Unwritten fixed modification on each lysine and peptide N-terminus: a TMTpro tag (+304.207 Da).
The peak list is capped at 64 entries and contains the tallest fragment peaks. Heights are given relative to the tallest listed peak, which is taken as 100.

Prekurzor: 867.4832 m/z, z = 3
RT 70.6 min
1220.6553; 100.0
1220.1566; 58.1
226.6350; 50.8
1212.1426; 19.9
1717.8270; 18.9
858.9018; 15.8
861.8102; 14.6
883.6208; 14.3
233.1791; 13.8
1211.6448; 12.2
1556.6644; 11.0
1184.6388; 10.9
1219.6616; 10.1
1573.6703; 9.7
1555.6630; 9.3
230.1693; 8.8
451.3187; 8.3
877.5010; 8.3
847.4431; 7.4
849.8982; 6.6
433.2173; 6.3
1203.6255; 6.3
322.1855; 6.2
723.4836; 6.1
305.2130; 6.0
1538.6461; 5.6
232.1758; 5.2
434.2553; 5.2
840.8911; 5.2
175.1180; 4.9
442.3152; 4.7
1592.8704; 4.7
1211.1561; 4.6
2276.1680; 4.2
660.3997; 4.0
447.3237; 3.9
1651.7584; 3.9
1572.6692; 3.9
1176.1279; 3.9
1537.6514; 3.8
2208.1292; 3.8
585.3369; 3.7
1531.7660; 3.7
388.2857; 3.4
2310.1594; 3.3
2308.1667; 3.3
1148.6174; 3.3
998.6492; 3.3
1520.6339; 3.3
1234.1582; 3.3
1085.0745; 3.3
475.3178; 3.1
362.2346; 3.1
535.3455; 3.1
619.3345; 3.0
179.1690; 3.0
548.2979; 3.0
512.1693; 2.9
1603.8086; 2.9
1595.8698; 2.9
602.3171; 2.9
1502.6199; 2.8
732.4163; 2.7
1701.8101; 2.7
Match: ENAIDRAEQAEADKK
Estimated probability: 50%
Other possibilities: ENALDRAEQAEADKK, probability 50%
Observed mass: 2599.428 Da
Fragment assignments, assuming the first:
451.3187 → y1
883.6208 → y2
442.3152 → y2++
998.6492 → y3
535.3455 → y4++
877.5010 → y10++
434.2553 → b1
548.2979 → b2
619.3345 → b3
732.4163 → b4
847.4431 → b5
1203.6255 → b8
602.3171 → b8++
1531.7660 → b11
1717.8270 → b13
861.8102 → p-NH3+++
305.2130 → intact tag

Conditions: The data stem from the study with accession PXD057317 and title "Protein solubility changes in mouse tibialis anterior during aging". The biological material was derived from Mus musculus. The sample: material: tibialis anterior muscle; fraction: 54. Protein digestion was performed with trypsin. Acquired on Orbitrap Exploris 480 with HCD.